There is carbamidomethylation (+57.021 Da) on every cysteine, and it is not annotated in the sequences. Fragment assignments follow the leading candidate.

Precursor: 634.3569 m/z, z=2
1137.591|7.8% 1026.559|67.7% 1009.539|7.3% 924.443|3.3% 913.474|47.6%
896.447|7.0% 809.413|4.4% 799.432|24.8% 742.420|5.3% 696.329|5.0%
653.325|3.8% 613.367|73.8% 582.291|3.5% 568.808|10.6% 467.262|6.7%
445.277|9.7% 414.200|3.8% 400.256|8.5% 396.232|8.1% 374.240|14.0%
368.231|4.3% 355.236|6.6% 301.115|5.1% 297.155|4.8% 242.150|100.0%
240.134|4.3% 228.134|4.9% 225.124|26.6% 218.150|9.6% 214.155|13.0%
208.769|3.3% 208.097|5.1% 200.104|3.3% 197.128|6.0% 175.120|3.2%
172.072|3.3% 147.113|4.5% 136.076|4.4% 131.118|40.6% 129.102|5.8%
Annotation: 147.113 (y1) | 218.150 (y2) | 374.240 (y4) | 445.277 (y5) | 613.367 (y7) | 799.432 (y9) | 913.474 (y10) | 1026.559 (y11) | 242.150 (b2) | 355.236 (b3) | 129.102 (y1-H2O) | 896.447 (y10-NH3) | 1009.539 (y11-NH3) | 1137.591 (y12-NH3) | 568.808 (y12-H2O 2+) | 225.124 (b2-NH3) | 214.155 (a2) | 172.072 (internal NG) | 200.104 (internal AAG) | 228.134 (internal IN) | 240.134 (internal PAA) | 297.155 (internal PAAG) | 301.115 (internal NGE) | 414.200 (internal INGE) | 467.262 (internal PAAGVA)
Candidate: IQINGEPAAGVAK
Certainty: 0.50
Runners-up: IQLNGEPAAGVAK (prob. 0.50)

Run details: The biological material was derived from Burkholderia sp. H5.7(2011). Conditions of this sample: strain: SRS-46; genome: SAMN08567954; material: cells; treatment: untreated (no uranium); dose: 0 µM uranium; time: 1 day; medium: 4 M medium with 0.04% yeast extract. The protein sample was treated with trypsin for digestion. For these measurements the instrument was Q Exactive.